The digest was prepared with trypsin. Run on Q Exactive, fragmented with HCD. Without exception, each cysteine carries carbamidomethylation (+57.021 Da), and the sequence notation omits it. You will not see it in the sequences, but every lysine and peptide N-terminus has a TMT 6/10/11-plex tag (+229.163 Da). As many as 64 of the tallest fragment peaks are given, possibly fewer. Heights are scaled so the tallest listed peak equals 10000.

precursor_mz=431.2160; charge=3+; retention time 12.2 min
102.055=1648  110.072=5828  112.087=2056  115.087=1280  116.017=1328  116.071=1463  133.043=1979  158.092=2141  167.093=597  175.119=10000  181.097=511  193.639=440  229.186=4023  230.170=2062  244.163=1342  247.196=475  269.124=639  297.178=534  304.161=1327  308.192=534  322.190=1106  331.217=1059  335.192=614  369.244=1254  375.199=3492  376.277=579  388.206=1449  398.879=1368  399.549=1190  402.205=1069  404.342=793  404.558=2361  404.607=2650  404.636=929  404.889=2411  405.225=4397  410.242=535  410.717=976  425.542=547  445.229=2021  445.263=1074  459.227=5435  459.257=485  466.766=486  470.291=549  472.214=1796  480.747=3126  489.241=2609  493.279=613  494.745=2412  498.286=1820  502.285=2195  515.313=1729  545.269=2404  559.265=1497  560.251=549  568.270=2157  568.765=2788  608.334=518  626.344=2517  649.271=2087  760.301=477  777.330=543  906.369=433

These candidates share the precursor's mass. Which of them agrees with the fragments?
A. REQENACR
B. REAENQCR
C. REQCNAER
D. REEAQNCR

It is C, REQCNAER.

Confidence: secure, 99%
Interpreted peaks: {"175.119": "y1", "304.161": "y2", "375.199": "y3", "489.241": "y4", "649.271": "y5", "777.330": "y6", "906.369": "y7", "193.639": "b1(2+)", "515.313": "b2", "322.190": "b3(2+)", "402.205": "b4(2+)", "459.227": "b5(2+)", "494.745": "b6(2+)", "559.265": "b7(2+)", "158.092": "y1-17", "472.214": "y4-17", "760.301": "y6-17", "498.286": "b2-17", "626.344": "b3-17", "425.542": "parent-17(3+)", "102.055": "imm(E)", "112.087": "imm(R-17)", "133.043": "imm(C(cam))", "230.170": "whole tag"}